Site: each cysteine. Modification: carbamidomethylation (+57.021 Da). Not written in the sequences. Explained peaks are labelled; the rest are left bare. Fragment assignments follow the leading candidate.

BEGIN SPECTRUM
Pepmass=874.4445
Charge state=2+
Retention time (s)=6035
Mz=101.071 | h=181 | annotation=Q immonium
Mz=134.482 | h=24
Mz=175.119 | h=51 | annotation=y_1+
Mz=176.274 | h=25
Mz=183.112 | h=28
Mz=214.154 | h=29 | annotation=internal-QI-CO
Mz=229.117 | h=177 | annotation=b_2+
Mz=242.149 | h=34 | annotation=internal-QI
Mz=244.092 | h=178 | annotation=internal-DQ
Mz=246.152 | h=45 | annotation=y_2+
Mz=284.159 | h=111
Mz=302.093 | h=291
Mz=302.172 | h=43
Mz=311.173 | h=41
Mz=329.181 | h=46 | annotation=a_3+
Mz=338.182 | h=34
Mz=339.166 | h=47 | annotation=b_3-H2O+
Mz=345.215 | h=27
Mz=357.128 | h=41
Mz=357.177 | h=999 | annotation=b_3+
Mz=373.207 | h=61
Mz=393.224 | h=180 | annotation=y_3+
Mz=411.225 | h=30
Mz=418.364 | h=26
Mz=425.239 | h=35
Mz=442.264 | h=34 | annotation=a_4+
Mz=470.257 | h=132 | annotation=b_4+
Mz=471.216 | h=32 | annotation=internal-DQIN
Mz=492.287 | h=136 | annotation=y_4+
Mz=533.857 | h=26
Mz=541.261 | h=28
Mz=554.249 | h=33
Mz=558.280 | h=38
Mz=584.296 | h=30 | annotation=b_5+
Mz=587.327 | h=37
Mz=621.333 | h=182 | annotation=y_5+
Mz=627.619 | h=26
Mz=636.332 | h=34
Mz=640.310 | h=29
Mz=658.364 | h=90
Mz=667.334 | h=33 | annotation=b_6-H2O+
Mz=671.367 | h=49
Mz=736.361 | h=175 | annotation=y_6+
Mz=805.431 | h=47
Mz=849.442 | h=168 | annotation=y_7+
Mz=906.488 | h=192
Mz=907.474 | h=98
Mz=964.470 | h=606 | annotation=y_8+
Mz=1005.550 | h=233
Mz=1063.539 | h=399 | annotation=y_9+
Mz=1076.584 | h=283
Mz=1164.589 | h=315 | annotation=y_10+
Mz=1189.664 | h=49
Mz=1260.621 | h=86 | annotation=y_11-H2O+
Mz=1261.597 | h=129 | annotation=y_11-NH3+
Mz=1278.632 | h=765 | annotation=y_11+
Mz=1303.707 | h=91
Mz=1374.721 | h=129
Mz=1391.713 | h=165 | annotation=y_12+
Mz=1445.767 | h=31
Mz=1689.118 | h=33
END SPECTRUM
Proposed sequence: IDQINTVDLDEVFAR - high
Molecular formula: C76H122N20O27 | Precursor mass error: -2.5 ppm | Bond coverage: 13 of 14 | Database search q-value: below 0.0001 | Protein match: Probable manganese-dependent inorganic pyrophosphatase (ppaC, A0A3Q8CYC6) | Observed mass: 1746.874 Da

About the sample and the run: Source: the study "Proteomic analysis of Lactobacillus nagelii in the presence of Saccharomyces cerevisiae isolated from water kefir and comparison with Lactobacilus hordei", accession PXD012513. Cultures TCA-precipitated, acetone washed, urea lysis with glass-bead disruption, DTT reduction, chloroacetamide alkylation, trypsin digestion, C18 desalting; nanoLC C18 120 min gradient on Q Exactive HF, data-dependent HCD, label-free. Sample details: organism: Liquorilactobacillus hordei; strain: TMW 1.1822; material: whole culture cells; treatment: none (single culture); time: 10 hour; medium: water kefir medium. Proteins were proteolysed with trypsin. Acquisition: HCD on Q Exactive HF.